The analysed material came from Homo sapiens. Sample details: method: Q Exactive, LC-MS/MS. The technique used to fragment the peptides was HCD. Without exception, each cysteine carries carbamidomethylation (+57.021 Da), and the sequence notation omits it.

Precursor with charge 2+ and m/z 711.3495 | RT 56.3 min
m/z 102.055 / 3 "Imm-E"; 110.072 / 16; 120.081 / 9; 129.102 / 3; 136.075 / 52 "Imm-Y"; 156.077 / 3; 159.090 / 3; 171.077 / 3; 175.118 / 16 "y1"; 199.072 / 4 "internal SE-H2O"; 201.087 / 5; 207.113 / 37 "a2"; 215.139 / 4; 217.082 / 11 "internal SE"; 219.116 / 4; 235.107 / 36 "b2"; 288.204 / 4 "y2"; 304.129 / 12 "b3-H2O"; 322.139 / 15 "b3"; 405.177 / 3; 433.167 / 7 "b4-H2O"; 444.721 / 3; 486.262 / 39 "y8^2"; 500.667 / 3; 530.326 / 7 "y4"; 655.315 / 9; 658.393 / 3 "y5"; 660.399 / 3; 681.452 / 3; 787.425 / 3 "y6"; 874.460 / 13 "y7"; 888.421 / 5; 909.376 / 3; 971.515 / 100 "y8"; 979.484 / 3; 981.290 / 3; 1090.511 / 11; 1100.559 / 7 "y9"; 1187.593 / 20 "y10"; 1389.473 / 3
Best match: YASEPSEQELLR
Estimated probability: 99%
Modified residues: none | Theoretical neutral mass: 1420.6834 Da | Explained intensity: 80% | From protein: NADPH--cytochrome P450 reductase (POR, P16435) | Residues: 392-403 | Neutral mass: 1420.684 Da | Residues the ladder does not order: Y1-A2, E9-L10